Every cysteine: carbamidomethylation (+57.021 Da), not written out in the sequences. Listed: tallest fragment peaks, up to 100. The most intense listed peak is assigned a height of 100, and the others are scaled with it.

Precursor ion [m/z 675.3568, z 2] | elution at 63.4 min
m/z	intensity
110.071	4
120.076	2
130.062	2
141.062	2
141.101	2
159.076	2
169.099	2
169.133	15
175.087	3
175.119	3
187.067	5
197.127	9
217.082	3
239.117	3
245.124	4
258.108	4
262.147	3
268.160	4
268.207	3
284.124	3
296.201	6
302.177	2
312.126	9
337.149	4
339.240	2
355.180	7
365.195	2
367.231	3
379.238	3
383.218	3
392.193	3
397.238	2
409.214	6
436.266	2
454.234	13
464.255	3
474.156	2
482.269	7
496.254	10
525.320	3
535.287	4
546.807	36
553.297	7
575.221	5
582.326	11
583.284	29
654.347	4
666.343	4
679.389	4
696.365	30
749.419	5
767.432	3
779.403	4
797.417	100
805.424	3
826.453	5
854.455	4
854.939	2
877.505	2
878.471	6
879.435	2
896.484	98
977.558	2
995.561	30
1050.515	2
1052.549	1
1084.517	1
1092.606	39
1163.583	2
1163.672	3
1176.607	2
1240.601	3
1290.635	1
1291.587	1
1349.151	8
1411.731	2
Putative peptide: ADAPVVTISSFSR (confidence 99%)
Elemental formula: C59H96N16O20; Calculated mass: 1348.6987 Da; Matched intensity: 78%; Cleavages seen: 11 of 12; Order taken from the database: A1-D2
Peak annotations:
175.119: y1
262.147: y2
409.214: y3
496.254: y4
583.284: y5
696.365: y6
797.417: y7
896.484: y8
995.561: y9
1092.606: y10
546.807: y10++
582.326: y11++
258.108: b3
454.234: b5
553.297: b6
654.347: b7
767.432: b8
854.455: b9
245.124: y2-NH3
392.193: y3-NH3
779.403: y7-H2O
878.471: y8-H2O
337.149: b4-H2O
535.287: b6-H2O
749.419: b8-H2O
159.076: a2
666.343: prec-H2O++
141.101: int(AP-CO)
169.099: int(AP)
169.133: int(PV-CO)
197.127: int(PV)
284.124: int(DAP)

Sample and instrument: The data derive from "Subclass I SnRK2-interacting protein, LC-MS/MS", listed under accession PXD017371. Source species: Arabidopsis thaliana. Co-IP with anti-GFP MicroBeads, in-gel Trypsin/Lys-C digestion, GL-Tip SDB/GC desalting; nanoLC (C18 monolithic column) with TripleTOF 5600, top 20 data-dependent MS/MS. The sample: material: seedlings, GFP immunoprecipitate; extract: anti-GFP co-immunoprecipitation. Digestion: trypsin. What were the spectra measured on? TripleTOF 5600.